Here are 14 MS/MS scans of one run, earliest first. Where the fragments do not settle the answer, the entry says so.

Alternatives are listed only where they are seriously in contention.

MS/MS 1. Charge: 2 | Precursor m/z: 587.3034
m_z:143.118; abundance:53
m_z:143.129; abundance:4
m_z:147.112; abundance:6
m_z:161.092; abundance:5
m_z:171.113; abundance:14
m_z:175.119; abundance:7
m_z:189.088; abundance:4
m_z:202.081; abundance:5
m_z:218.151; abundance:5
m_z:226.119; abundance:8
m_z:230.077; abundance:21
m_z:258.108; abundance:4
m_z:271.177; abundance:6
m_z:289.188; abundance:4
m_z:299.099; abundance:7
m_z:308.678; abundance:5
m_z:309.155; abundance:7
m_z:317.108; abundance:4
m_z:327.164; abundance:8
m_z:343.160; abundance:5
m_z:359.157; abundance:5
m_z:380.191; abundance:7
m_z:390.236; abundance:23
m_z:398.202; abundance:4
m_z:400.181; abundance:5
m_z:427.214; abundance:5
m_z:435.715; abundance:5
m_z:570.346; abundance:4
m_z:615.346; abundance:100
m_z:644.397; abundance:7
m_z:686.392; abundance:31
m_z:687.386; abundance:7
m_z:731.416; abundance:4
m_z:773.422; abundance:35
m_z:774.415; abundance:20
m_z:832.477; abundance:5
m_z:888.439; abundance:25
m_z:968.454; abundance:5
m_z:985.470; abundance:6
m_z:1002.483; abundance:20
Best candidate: GLNDSAPQTAAK isolated at M+1 - confident
Modified residues: none
Molecular formula: C48H81N15O19
Fragment annotation:
143.118: a2
147.112: y1
171.113: b2
202.081: int(ND-CO)
218.151: y2
226.119: int(PQ)
230.077: int(ND)
271.177: y3-H2O
289.188: y3
299.099: int(NDS-H2O)
309.155: int(PQT-H2O)
317.108: int(NDS)
327.164: int(PQT)
343.160: int(LND)
390.236: y4
398.202: int(APQT)
400.181: b4
435.715: y9-H2O(2+)
615.346: y6
686.392: y7
773.422: y8
888.439: y9
985.470: y10-NH3
1002.483: y10

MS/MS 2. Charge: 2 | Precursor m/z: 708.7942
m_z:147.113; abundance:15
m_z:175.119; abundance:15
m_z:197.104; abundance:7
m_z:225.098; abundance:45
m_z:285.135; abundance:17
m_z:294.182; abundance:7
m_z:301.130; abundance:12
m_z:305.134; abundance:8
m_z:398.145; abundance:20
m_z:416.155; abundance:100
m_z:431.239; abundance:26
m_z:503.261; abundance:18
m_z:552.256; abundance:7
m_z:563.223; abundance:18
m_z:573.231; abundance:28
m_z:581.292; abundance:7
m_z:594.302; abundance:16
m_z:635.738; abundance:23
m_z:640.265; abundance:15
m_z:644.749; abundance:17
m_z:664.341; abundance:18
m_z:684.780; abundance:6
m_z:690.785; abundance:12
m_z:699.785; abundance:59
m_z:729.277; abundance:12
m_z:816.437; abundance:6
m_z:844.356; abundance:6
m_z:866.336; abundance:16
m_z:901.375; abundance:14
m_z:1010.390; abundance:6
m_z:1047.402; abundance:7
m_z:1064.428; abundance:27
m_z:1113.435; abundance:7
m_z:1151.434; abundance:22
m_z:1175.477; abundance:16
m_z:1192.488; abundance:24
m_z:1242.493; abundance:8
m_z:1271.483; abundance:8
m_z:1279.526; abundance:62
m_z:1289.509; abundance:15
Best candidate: HSQYNVDGSMEK, carrying a sodium ion in place of a proton (+21.982 Da) at an undetermined site - fairly confident
Fragment annotation:
147.113: y1
197.104: a2
225.098: b2
573.231: y5
635.738: b11(2+)
640.265: y11(2+)
699.785: prec-H2O(2+)
844.356: b7
901.375: b8
1047.402: y9-NH3
1064.428: y9
1192.488: y10
1279.526: y11

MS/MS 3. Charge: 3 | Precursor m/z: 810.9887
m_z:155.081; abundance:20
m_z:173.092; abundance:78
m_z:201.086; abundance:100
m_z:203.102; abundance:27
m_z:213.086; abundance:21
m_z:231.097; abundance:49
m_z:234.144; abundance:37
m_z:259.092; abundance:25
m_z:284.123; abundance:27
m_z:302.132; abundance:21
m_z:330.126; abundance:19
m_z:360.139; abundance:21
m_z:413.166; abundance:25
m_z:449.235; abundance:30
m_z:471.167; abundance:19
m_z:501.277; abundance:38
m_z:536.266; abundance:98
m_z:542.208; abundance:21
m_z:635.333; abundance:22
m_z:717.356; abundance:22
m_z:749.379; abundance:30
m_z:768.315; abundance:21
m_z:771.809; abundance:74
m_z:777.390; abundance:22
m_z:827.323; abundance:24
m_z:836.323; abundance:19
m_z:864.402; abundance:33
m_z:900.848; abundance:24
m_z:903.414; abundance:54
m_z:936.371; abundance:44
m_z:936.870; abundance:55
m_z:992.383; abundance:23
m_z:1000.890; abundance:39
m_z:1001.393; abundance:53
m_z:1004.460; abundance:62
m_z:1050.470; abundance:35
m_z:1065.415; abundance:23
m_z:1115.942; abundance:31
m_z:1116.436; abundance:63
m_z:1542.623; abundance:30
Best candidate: no confident match

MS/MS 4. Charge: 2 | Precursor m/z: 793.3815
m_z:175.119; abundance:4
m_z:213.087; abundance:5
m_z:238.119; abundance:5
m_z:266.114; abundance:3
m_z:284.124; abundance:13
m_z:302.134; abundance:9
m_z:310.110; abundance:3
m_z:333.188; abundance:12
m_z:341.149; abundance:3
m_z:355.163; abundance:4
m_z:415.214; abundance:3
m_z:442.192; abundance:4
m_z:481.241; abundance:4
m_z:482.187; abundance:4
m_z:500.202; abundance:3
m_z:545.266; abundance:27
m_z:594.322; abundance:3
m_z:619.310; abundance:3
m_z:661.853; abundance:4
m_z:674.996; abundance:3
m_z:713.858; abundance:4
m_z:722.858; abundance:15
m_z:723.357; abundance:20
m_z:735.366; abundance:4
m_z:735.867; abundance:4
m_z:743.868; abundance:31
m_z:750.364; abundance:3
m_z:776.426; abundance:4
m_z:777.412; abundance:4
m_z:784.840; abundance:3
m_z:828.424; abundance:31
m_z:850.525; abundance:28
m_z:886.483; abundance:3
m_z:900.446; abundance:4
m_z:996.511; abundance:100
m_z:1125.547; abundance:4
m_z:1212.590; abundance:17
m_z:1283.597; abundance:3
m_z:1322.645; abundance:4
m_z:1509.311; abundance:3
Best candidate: ETAASEPAPSVPDSAR isolated at M+1 - confident
Modified residues: none
Molecular formula: C65H105N19O27
Fragment annotation:
175.119: y1
213.087: b2-H2O
284.124: b3-H2O
302.134: b3
333.188: y3
355.163: b4-H2O
442.192: b5-H2O
545.266: y5
828.424: y8
996.511: y10
1125.547: y11
1212.590: y12

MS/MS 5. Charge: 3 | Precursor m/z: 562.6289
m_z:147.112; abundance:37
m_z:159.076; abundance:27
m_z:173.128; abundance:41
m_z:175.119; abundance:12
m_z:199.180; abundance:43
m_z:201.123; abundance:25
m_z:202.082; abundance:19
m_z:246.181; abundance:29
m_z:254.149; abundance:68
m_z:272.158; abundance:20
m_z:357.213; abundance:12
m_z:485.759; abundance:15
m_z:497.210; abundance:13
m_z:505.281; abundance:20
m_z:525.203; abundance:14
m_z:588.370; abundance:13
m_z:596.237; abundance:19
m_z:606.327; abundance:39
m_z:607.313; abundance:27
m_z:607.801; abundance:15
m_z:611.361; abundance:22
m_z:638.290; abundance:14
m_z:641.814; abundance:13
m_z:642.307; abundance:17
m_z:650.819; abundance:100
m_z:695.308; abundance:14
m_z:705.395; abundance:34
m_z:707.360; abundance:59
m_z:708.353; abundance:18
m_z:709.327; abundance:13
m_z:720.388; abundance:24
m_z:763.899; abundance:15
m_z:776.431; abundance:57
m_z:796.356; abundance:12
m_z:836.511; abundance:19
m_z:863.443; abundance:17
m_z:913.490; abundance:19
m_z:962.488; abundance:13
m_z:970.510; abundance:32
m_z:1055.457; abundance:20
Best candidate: ASLLSNEGHAVTMQVK isolated at M+1 - confident
Modified residues: none
Molecular formula: C71H121N21O24S
Fragment annotation:
147.112: y1
159.076: b2
173.128: int(SL-CO)
201.123: int(SL)
202.082: int(SN)
246.181: y2
254.149: b3-H2O
272.158: b3
357.213: y3-NH3
485.759: y9(2+)
505.281: y4
606.327: y5
641.814: y12-H2O(2+)
642.307: y12-NH3(2+)
650.819: y12(2+)
705.395: y6
707.360: y13(2+)
763.899: y14(2+)
776.431: y7
913.490: y8
970.510: y9

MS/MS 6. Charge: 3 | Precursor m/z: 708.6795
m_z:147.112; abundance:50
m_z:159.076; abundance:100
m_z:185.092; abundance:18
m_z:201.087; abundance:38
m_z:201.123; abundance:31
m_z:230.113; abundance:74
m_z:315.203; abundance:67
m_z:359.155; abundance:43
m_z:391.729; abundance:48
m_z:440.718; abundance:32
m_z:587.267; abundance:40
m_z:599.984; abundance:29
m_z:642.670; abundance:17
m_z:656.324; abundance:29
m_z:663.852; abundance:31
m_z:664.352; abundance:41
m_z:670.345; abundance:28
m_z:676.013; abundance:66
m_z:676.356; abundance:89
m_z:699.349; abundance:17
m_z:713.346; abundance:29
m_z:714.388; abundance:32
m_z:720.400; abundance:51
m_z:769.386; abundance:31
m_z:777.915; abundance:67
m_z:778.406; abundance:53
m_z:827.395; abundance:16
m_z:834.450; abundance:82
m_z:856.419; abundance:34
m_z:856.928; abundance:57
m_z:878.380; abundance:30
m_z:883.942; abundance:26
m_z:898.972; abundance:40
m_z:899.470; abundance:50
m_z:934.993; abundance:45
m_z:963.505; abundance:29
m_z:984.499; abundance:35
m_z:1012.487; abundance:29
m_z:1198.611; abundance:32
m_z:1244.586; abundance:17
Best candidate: TGAELDIKDVSDERLS[Phospho]PAK - fairly confident
Modified residues: phosphorylation on S16
Molecular formula: C86H147N24O36P
Fragment annotation:
147.112: y1
159.076: b2
201.087: int(AE)
201.123: y2-NH3
230.113: b3
315.203: y3
359.155: b4
391.729: y7-H3PO4(2+)
440.718: y7(2+)
587.267: b6
663.852: y12-H3PO4(2+)
664.352: y12-H3PO4(2+) M+1
676.013: prec-H3PO4(3+)
720.400: y13-H3PO4(2+)
769.386: y13(2+)
777.915: y14-H3PO4(2+)
834.450: y15-H3PO4(2+)
856.419: b16-H3PO4(2+)
856.928: b16-H3PO4(2+) M+1
898.972: y16-H3PO4(2+)
899.470: y16-H3PO4(2+) M+1
984.499: y9-H3PO4
1198.611: y11-H3PO4
1244.586: b12

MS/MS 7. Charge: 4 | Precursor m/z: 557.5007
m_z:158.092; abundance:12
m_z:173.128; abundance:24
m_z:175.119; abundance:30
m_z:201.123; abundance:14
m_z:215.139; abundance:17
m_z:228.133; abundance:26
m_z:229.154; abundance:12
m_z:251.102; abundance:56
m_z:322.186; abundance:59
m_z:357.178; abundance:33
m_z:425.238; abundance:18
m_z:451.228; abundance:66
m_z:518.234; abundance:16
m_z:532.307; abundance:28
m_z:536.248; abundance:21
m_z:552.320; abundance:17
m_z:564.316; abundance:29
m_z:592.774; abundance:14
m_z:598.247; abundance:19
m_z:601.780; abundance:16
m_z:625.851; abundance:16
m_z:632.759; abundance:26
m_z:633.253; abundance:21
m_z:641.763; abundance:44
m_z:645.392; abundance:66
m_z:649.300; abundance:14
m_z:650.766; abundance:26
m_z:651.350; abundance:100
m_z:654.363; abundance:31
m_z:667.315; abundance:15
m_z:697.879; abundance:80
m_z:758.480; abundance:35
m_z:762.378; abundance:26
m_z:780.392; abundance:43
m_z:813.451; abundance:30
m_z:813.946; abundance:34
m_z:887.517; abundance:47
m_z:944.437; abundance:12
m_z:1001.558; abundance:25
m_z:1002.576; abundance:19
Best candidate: ELSHS[Phospho]PPRDNSFESLEFR - leaning; or ELS[Phospho]HSPPRDNSFESLEFR - doubtful
Fragment annotation, assuming the first:
158.092: y1-NH3
173.128: int(LS-CO)
175.119: y1
201.123: int(LS)
215.139: a2
322.186: y2
451.228: y3
536.248: b5-H3PO4
564.316: y4
598.247: b10-H2O(2+)
601.780: b11-H3PO4(2+)
641.763: b11-H2O(2+)
650.766: b11(2+)
651.350: y5
667.315: int(PPRDNS)
762.378: y6-H2O
780.392: y6

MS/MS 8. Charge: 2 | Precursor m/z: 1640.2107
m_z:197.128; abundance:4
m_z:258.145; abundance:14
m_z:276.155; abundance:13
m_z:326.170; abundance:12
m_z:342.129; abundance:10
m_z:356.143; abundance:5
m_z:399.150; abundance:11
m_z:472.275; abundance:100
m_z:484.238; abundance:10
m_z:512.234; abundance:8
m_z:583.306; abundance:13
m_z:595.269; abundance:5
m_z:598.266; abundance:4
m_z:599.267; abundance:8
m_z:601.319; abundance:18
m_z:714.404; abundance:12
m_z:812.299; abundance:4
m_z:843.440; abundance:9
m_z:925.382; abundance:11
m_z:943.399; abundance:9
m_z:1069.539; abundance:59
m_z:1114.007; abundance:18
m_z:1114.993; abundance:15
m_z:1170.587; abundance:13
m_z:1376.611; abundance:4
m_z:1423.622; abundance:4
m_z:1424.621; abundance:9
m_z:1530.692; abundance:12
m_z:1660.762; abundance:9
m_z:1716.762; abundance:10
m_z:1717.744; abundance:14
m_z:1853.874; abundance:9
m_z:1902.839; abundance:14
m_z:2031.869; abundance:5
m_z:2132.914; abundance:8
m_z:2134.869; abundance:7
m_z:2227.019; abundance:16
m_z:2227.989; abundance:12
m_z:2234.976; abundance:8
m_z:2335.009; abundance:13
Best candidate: GSAESPDEGITTTEGEGECEQTPEELEPVEK isolated at M+2 - fairly confident
Modified residues: none
Molecular formula: C133H209N33O61S
Fragment annotation:
197.128: int(PV)
258.145: y2-H2O
276.155: y2
326.170: int(EPV)
342.129: int(PDE)
356.143: int(PEE)
399.150: int(PDEG)
472.275: y4
512.234: int(PDEGI)
583.306: y5-H2O
601.319: y5
714.404: y6
812.299: b9-H2O
843.440: y7
925.382: b10-H2O
943.399: b10
1069.539: y9
1170.587: y10
1423.622: y26(2+)
1530.692: y13
1716.762: y15
1902.839: y17
2031.869: y18
2132.914: y19
2335.009: y21

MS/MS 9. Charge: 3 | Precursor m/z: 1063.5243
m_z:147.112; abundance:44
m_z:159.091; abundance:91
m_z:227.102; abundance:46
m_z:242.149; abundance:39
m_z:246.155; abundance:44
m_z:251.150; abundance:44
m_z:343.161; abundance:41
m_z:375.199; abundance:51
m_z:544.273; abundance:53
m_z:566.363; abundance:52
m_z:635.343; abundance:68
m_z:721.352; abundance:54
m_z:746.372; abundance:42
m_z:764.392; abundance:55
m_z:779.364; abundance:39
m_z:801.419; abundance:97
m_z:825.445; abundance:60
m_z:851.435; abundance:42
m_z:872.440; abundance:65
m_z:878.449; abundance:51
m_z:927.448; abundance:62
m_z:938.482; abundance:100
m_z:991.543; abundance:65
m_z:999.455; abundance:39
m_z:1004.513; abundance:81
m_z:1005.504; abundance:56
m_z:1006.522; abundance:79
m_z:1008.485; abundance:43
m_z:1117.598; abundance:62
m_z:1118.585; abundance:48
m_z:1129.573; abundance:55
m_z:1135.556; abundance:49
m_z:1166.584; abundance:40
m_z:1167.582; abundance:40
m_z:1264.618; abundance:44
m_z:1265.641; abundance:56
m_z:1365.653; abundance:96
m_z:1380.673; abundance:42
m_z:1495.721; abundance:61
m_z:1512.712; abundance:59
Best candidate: LHPDLQSNVLQVDSEFTEEEIEFLEAR isolated at M+1 - fairly confident
Modified residues: none
Molecular formula: C140H215N35O50
Fragment annotation:
246.155: y2
251.150: b2
343.161: int(QVD)
375.199: y3
635.343: y5
746.372: y6-H2O
764.392: y6
1004.513: b9
1006.522: y8
1117.598: b10
1135.556: y9
1264.618: y10
1365.653: y11
1512.712: y12

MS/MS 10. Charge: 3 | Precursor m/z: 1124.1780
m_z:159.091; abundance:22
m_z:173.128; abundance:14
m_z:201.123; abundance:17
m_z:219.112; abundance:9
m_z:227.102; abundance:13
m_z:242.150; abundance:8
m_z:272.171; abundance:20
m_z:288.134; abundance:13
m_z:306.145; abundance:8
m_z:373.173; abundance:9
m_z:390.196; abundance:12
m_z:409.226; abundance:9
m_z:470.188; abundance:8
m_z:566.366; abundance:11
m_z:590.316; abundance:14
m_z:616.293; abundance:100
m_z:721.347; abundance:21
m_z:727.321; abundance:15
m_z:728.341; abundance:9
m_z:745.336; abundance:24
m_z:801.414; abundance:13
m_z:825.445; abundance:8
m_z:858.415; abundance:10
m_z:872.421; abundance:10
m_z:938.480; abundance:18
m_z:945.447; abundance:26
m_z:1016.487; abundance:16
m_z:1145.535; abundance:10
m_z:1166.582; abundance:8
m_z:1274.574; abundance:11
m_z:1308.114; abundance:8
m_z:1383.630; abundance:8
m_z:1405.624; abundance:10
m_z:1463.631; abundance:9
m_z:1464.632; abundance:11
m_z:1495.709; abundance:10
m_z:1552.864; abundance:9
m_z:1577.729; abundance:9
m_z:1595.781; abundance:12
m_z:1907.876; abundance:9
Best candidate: EAINNVDTSSSDFTILQEMEEASLEPENEK isolated at M+1 - fairly confident
Modified residues: none
Molecular formula: C140H221N35O59S
Fragment annotation:
173.128: int(SL-CO)
201.123: int(SL)
227.102: int(EP)
242.150: int(LQ)
373.173: y6(2+)
390.196: y3
470.188: int(EPEN)
616.293: y5
727.321: y6-H2O
745.336: y6
858.415: y7
945.447: y8
1016.487: y9
1145.535: y10
1274.574: y11
1405.624: y12
1463.631: b14-H2O
1464.632: b14-NH3

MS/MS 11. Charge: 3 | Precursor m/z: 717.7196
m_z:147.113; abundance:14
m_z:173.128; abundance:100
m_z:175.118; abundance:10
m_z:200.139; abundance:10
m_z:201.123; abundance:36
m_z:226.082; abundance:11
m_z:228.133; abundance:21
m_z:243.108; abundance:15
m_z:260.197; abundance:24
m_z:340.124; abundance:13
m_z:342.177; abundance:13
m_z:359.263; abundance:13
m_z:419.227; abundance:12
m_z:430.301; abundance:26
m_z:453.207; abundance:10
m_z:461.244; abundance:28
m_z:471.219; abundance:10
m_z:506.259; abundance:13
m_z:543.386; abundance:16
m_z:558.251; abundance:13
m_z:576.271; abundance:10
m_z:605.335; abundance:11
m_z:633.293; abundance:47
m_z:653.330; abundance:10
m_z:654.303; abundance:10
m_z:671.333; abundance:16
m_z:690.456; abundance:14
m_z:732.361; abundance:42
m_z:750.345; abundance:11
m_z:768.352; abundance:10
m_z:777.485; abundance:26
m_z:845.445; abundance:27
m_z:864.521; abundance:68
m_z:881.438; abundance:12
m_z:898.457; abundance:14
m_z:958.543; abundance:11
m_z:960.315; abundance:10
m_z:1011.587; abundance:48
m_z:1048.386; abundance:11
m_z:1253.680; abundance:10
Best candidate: SIENNLNLNQFSSFIAVIK - confident
Modified residues: none
Molecular formula: C97H155N25O30
Fragment annotation:
147.113: y1
173.128: a2
200.139: int(NL-CO)
201.123: b2
228.133: int(NL)
243.108: int(NQ)
260.197: y2
342.177: int(NNL)
359.263: y3
419.227: int(SFIA)
430.301: y4
471.219: int(IENN)
543.386: y5
558.251: b5
653.330: b6-H2O
654.303: b6-NH3
671.333: b6
690.456: y6
768.352: b7-NH3
777.485: y7
864.521: y8
881.438: b8-NH3
898.457: b8
1011.587: y9
1253.680: y11

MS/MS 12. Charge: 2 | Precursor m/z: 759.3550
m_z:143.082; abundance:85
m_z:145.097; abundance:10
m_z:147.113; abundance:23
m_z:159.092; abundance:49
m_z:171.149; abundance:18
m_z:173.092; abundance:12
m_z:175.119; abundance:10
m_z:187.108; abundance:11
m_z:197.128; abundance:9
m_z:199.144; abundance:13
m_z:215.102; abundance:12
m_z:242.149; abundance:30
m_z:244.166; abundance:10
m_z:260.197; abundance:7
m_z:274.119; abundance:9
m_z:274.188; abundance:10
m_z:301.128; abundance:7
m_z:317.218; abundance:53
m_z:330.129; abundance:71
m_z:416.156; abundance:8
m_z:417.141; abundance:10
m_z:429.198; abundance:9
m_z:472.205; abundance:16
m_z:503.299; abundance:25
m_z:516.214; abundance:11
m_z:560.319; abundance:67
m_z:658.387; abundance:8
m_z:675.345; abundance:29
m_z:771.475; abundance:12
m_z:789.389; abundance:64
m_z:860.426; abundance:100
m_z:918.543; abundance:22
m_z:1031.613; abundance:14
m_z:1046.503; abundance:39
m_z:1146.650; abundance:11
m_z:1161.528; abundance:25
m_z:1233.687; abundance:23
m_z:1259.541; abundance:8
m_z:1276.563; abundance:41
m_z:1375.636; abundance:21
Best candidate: [Carbamyl]-VVDDWANDGWGLK - fairly confident
Modified residues: carbamylation on the N-terminus
Molecular formula: C68H96N18O22
Fragment annotation:
143.082: b1
147.113: y1
159.092: immonium W
187.108: int(VD-CO)
215.102: int(VD)
242.149: b2
260.197: y2
301.128: int(GWG)
317.218: y3
330.129: int(VDD)
416.156: int(DGWG)
417.141: int(DDW)
472.205: b4
503.299: y4
560.319: y5
675.345: y6
789.389: y7
860.426: y8
1046.503: y9
1161.528: y10
1259.541: y11-NH3
1276.563: y11
1375.636: y12

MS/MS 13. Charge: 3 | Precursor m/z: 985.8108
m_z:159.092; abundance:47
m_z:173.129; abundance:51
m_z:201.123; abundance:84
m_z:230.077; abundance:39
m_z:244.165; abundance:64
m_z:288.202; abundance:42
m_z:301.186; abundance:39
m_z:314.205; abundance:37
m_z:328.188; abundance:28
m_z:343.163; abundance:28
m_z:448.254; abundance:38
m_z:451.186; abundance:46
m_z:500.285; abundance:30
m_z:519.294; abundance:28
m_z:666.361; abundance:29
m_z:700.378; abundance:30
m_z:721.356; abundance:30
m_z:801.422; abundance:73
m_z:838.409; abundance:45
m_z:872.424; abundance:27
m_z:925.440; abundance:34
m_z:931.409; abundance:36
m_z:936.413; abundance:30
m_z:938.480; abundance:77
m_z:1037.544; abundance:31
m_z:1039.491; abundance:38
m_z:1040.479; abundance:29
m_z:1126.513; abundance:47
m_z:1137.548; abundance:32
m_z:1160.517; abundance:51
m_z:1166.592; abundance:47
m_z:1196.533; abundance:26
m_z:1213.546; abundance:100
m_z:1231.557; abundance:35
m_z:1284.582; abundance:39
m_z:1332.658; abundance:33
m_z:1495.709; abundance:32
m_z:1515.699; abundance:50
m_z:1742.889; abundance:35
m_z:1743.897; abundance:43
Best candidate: TVLFGFGSGTGLSFADLASSNSGDFAFGPK isolated at M+1 - fairly confident
Modified residues: none
Molecular formula: C135H196N32O43
Fragment annotation:
173.129: a2
201.123: b2
244.165: y2
301.186: y3
314.205: b3
448.254: y4
500.285: b5-H2O
519.294: y5
666.361: y6
838.409: y8
925.440: y9
1039.491: y10
1126.513: y11
1213.546: y12
1284.582: y13

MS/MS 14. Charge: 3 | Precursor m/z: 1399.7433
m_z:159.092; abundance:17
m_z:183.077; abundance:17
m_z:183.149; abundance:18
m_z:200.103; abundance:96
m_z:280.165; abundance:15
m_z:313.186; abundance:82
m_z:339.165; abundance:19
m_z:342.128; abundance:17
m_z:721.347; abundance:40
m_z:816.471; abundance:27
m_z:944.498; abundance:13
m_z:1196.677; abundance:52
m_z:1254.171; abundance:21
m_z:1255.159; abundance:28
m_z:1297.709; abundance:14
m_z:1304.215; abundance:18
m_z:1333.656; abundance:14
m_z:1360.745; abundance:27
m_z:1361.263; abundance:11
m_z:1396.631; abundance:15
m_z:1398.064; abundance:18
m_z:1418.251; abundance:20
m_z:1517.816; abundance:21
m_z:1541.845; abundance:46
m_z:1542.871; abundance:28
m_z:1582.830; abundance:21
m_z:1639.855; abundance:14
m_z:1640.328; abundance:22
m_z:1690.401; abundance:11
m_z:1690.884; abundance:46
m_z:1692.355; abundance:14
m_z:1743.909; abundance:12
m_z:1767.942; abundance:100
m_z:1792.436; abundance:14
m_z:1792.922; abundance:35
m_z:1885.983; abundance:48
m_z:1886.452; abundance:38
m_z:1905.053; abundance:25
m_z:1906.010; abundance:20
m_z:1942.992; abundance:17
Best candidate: AQLLGEGFTDESLDLVAASLFLHPEPFTPPSVPQVGFLR isolated at M+2 - fairly confident
Modified residues: none
Molecular formula: C195H296N46O57
Fragment annotation:
183.077: b2-NH3
200.103: b2
313.186: b3
816.471: y7
944.498: y17-NH3(2+)
1196.677: y11
1254.171: y23(2+)
1517.816: y28(2+)
1541.845: y14
1639.855: y30(2+)
1767.942: y16
1792.436: y33(2+)
1792.922: y33(2+) M+1

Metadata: The origin of the sample is Rattus norvegicus. The study asks how the activated GLP-1 receptor in pancreatic beta cells links to mitochondrial remodelling. Anti-FLAG co-immunoprecipitates from rat INS-1 832/3 cells stably expressing SNAP/FLAG-tagged human GLP-1R were analysed by label-free LC-MS/MS to define receptor interactors under vehicle versus brief agonist stimulation. The sample: material: beta cell line (insulinoma cells); extract: anti-FLAG co-immunoprecipitate, on-bead tryptic digest. The peptides come from proteins digested with trypsin. Acquisition: HCD on Q Exactive.